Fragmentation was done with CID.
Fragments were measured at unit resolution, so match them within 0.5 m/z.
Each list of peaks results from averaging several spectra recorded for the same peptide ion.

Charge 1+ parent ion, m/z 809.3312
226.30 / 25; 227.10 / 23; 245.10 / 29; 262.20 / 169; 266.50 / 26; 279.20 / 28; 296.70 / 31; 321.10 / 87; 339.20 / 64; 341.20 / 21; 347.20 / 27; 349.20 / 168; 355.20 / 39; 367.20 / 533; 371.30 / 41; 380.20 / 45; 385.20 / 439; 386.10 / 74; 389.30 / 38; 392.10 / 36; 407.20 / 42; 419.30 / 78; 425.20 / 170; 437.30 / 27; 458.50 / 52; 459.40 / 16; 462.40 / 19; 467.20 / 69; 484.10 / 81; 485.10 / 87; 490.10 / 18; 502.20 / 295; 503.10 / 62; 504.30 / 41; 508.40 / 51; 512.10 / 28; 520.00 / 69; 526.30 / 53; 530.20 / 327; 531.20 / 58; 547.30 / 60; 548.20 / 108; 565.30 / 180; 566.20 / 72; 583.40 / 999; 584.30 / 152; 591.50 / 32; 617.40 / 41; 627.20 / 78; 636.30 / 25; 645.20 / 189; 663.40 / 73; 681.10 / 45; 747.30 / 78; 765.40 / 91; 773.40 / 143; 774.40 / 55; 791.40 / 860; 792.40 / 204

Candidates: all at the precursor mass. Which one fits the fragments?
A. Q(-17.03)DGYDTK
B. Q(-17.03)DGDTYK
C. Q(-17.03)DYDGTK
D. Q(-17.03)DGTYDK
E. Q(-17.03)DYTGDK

D, namely Q(-17.03)DGTYDK. Matches (b and y ions) = 4 for A, 4 for B, 3 for C, 8 for D and 5 for E.

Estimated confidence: 0.99
Annotated peaks: 262.20 [y(2)], 367.20 [b(4)-H2O], 385.20 [b(4)], 386.10 [b(4) iso1], 425.20 [y(3)], 530.20 [b(5)-H2O], 531.20 [b(5)-H2O iso1], 548.20 [b(5)], 565.30 [y(5)-H2O], 566.20 [y(5)-H2O iso1], 583.40 [y(5)], 584.30 [y(5) iso1], 645.20 [b(6)-H2O], 791.40 [prec-H2O]